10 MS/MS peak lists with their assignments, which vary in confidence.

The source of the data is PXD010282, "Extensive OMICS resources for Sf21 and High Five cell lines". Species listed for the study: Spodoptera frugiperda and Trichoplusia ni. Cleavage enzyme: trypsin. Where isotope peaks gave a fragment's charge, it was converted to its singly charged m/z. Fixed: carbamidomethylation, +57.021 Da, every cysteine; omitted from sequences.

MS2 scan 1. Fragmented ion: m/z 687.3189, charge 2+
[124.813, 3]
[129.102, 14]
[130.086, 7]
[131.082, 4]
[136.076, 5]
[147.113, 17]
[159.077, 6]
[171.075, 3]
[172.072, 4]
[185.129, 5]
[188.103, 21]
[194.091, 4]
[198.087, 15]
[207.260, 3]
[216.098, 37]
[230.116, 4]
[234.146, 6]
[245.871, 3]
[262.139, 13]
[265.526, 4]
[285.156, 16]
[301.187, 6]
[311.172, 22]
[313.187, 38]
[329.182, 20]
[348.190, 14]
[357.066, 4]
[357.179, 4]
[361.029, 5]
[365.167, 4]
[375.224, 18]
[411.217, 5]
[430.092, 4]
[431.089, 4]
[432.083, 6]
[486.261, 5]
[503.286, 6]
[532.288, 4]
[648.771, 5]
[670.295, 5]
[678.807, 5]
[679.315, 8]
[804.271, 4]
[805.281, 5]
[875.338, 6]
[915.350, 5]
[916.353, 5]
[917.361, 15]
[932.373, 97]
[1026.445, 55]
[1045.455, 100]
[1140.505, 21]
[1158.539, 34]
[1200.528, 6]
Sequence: NTILGGGEFDNSK plus a sodium ion in place of a proton (+21.982 Da), site not determined (good)
Source protein: Multifunctional fusion protein (LOC113493698, A0A7E5VGP8)
Neutral mass: 1372.623 Da
Marked peaks:
ion	m/z
y1	147.113
y2	234.146
y3	348.190
y9	932.373
y10	1045.455
y11	1158.539
b2	216.098
b3	329.182
b10	1026.445
b11	1140.505
y1-H2O	129.102
y1-NH3	130.086
y9-NH3	915.350
b2-H2O	198.087
b3-H2O	311.172
a2	188.103
a3	301.187
precursor-NH3++	678.807
int. GGG	172.072
int. LGGG	285.156
y9-NH3 isotope	916.353

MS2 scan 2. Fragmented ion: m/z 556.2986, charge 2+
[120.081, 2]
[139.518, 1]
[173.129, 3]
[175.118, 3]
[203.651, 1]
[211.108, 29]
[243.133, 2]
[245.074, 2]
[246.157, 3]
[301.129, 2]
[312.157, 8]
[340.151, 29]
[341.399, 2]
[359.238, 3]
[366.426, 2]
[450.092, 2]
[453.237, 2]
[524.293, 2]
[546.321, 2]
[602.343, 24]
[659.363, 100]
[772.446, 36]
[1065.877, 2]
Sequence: IN[Ammonia-loss]ELGGWLAR (fair)
Neutral mass: 1110.583 Da
Marked peaks:
ion	m/z
y1	175.118
y2	246.157
y3	359.238
y5	602.343
y6	659.363
y7	772.446
b2	211.108
b3	340.151
b4	453.237
a3	312.157
int. EL	243.133
int. GGW	301.129

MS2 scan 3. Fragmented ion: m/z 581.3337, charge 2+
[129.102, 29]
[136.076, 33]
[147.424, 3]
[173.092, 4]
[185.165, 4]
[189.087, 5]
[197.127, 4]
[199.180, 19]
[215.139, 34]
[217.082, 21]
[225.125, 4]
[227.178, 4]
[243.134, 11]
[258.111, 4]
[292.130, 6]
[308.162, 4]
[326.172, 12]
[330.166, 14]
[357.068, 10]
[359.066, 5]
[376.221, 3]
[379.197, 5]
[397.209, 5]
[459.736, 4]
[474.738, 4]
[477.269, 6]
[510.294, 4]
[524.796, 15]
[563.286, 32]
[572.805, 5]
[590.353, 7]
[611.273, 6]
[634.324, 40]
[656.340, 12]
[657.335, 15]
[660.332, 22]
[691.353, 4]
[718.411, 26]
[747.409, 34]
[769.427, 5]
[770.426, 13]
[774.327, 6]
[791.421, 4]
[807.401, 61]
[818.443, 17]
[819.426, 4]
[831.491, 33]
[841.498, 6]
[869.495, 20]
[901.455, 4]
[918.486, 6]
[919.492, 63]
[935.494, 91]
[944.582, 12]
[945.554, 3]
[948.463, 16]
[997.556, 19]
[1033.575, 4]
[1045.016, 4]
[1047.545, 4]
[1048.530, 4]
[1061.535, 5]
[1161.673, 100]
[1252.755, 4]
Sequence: SEIIQLTTGAK as its M+1 isotope (fair)
Neutral mass: 1160.653 Da (M+1 peak)
Marked peaks:
ion	m/z
y4	376.221
y5	477.269
y6	590.353
y7	718.411
y8	831.491
y9	944.582
b2	217.082
b3	330.166
y1-H2O	129.102
a2	189.087

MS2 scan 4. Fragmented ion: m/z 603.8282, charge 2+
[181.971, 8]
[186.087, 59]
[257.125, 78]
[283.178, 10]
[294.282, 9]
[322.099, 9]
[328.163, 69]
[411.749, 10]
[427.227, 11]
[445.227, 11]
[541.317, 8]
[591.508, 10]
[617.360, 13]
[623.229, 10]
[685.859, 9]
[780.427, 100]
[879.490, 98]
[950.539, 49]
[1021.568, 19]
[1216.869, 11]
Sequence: [Carbamyl]-AAAAVYESLLR (good)
Neutral mass: 1205.642 Da
Marked peaks:
ion	m/z
y5	617.360
y6	780.427
y7	879.490
y8	950.539
y9	1021.568
b2	186.087
b3	257.125
b4	328.163
b5	427.227

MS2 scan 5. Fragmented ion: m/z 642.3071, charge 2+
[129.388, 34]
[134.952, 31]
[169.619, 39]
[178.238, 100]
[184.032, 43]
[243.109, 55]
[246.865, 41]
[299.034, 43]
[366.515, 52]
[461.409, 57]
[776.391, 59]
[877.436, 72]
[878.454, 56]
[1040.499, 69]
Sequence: NGAYTGSTGTPTR as its M+1 isotope (good)
Source protein: Echinoderm microtubule-associated protein-like 2 isoform X1 (LOC113495774, A0A7E5VQQ3)
Neutral mass: 1282.600 Da (M+1 peak)
Marked peaks:
ion	m/z
y8	776.391
y9	877.436
y10	1040.499
b3	243.109

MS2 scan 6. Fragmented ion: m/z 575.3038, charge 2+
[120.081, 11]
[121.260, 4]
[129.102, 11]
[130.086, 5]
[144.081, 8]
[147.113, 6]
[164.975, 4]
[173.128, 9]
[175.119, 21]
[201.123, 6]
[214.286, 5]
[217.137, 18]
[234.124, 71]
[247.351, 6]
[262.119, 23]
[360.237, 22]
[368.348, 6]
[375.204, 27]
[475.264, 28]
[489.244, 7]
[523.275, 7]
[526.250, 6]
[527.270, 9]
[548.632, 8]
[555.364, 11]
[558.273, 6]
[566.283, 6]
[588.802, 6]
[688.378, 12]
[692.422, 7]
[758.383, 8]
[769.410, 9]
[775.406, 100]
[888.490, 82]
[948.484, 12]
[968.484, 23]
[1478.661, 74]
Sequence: NFLSNVN[Deamidated]GKR (firm)
Source protein: DNA-directed RNA polymerase I subunit RPA49-like (LOC113491633, A0A7E5V891)
Neutral mass: 1148.593 Da
Marked peaks:
ion	m/z
y1	175.119
y3	360.237
y4	475.264
y6	688.378
y7	775.406
y8	888.490
b2	262.119
b3	375.204
y7-NH3	758.383
b5-H2O	558.273
a2	234.124
int. LS-CO	173.128
int. LS	201.123
F immonium	120.081

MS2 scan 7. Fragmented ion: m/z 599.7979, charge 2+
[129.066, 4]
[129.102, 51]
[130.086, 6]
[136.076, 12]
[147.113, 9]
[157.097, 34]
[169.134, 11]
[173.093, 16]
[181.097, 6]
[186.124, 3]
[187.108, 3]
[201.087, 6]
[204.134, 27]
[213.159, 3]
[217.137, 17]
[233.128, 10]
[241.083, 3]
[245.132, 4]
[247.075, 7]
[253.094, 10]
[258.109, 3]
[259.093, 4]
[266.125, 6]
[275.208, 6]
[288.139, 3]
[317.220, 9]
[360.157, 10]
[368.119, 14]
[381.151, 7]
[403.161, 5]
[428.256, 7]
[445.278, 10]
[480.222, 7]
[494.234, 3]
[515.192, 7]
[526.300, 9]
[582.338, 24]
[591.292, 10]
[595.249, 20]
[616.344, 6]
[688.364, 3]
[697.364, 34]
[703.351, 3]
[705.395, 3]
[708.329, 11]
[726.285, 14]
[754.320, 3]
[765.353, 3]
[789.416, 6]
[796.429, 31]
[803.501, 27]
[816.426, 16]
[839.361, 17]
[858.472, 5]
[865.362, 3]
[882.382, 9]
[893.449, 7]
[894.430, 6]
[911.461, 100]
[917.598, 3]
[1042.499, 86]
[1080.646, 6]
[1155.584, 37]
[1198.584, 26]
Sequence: [Carbamyl]-LMDVDHQIGK (fair)
Neutral mass: 1197.581 Da
Marked peaks:
ion	m/z
y1	147.113
y2	204.134
y3	317.220
y4	445.278
y5	582.338
y6	697.364
y7	796.429
y8	911.461
y9	1042.499
b1	157.097
b2	288.139
b3	403.161
b6	754.320
b7	882.382
y1-NH3	130.086
y2-H2O	186.124
y2-NH3	187.108
y4-NH3	428.256
y8-H2O	893.449
y8-NH3	894.430
b7-NH3	865.362
a1	129.102
precursor-NH3++	591.292
precursor	1198.584
int. MD	247.075
int. DH	253.094
int. HQ	266.125
int. DHQ	381.151
int. VDHQ	480.222
int. DHQI	494.234

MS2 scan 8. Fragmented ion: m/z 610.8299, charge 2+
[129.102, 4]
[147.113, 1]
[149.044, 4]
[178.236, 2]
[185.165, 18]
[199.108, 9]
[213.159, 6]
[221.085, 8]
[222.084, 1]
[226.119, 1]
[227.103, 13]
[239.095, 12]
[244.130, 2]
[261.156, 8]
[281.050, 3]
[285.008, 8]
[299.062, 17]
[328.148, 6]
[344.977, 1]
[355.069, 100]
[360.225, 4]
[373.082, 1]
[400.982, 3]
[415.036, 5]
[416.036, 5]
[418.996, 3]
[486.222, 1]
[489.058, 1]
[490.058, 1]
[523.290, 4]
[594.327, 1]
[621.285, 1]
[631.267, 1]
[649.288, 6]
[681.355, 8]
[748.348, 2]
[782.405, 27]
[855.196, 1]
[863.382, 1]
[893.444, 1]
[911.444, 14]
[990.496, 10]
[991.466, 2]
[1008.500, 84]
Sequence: VIPETSAYVNK (firm)
Source protein: Uncharacterized protein CG16817-like (LOC113496536, A0A7E5VTC4)
Neutral mass: 1219.645 Da
Marked peaks:
ion	m/z
y1	147.113
y2	261.156
y3	360.225
y4	523.290
y5	594.327
y6	681.355
y7	782.405
y8	911.444
y9	1008.500
b2	213.159
y1-H2O	129.102
y2-NH3	244.130
y8-H2O	893.444
y9-H2O	990.496
y9-NH3	991.466
a2	185.165
int. PE-CO	199.108
int. PE	227.103
int. PET	328.148
int. PETSA	486.222
int. PETSAY	649.288

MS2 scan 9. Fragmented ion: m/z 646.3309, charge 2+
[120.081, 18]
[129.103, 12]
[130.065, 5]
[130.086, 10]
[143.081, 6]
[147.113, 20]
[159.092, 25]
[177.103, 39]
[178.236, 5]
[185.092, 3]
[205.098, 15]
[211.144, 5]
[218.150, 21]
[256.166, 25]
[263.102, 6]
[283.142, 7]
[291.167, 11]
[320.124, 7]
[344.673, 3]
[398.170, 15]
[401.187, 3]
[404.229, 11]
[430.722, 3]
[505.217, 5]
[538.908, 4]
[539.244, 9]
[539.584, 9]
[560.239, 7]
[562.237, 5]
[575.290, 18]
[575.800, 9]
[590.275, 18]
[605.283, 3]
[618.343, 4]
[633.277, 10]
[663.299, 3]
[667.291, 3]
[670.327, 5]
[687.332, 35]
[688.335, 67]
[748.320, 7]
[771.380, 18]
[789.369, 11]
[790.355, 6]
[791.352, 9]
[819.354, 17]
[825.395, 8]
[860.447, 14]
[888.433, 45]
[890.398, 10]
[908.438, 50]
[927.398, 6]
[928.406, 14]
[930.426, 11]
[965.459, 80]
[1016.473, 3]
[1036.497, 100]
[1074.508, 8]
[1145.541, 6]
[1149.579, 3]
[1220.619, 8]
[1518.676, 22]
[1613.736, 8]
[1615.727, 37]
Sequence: AAIAGHD[Dehydrated]GNVWAK (good)
Neutral mass: 1290.647 Da
Marked peaks:
ion	m/z
y1	147.113
y2	218.150
y3	404.229
y7	771.380
y8	908.438
y9	965.459
y10	1036.497
y11	1149.579
y11++	575.290
y12	1220.619
b2	143.081
b3	256.166
b9	789.369
b10	888.433
b11	1074.508
b12	1145.541
y1-H2O	129.103
y1-NH3	130.086
W immonium	159.092

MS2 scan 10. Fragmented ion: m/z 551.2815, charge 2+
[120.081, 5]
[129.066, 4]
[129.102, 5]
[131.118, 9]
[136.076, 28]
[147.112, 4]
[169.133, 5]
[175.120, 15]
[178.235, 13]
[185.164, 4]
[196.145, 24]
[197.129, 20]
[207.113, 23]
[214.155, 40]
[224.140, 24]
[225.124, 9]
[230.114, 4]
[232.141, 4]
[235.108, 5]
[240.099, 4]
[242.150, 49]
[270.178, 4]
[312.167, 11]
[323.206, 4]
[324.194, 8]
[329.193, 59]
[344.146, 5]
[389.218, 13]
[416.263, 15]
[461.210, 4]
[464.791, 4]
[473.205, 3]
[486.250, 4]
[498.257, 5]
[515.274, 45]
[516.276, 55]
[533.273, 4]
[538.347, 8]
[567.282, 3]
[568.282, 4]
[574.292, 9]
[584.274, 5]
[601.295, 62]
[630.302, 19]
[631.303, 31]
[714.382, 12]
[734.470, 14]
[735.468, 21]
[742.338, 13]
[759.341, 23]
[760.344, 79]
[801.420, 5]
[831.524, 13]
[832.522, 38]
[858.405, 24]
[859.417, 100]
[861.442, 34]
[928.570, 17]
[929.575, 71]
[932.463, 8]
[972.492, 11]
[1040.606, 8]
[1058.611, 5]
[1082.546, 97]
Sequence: QLVEDWPGR as its M+2 isotope (firm)
Neutral mass: 1100.548 Da (M+2 peak)
Marked peaks:
ion	m/z
y1	175.120
y2	232.141
y3	329.193
y4	515.274
y5	630.302
y6	759.341
y7	858.405
y8++	486.250
b2	242.150
y3-NH3	312.167
b2-H2O	224.140
b2-NH3	225.124
b3-H2O	323.206
b3-NH3	324.194
b5-H2O	567.282
a2	214.155
int. VED	344.146
y4 isotope	516.276
b5-H2O isotope	568.282
y5 isotope	631.303
y6 isotope	760.344